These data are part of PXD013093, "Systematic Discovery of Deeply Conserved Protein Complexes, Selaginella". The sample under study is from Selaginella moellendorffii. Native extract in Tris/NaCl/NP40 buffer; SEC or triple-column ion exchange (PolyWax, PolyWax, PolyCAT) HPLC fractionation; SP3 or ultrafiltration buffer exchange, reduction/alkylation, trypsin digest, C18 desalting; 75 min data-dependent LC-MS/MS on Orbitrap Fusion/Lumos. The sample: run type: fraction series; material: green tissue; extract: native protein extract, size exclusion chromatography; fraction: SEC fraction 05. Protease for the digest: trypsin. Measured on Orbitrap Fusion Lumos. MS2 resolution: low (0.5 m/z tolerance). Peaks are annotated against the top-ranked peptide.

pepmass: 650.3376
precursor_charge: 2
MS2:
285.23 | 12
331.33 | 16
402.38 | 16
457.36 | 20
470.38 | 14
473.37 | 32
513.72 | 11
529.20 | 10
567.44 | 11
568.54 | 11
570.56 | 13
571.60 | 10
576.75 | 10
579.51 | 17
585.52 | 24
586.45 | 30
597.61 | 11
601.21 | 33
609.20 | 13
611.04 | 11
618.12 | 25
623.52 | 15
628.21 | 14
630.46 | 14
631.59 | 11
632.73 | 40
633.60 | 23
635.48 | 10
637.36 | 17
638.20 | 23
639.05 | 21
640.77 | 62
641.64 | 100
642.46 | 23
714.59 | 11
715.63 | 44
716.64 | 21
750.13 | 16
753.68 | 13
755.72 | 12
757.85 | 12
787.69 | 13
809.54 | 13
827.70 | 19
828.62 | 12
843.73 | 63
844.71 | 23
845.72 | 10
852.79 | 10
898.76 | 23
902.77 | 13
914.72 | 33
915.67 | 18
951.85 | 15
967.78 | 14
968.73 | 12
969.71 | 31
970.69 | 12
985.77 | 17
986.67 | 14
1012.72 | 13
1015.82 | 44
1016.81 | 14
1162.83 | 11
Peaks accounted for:
* 402.38 = y_3
* 473.37 = y_4
* 586.45 = y_5
* 715.63 = y_6
* 843.73 = y_7
* 914.72 = y_8
* 985.77 = y_9
* 579.51 = y_11++
* 457.36 = b_6
* 585.52 = b_7
* 714.59 = b_8
* 827.70 = b_9
* 898.76 = b_10
* 1012.72 = b_11
* 967.78 = y_9-H2O
* 567.44 = b_7-H2O
* 809.54 = b_9-H2O
* 568.54 = y_5-H2O or b_7-NH3
* 641.64 = precursor-H2O++
* 716.64 = y_6 isotope
* 828.62 = b_9 isotope
* 844.71 = y_7 isotope
* 915.67 = y_8 isotope
Sequences that fit:
  AAGDAAQELANLR (very high, 99%)
Precursor mass error: +2.1 ppm
Bonds covered: 9 of 12
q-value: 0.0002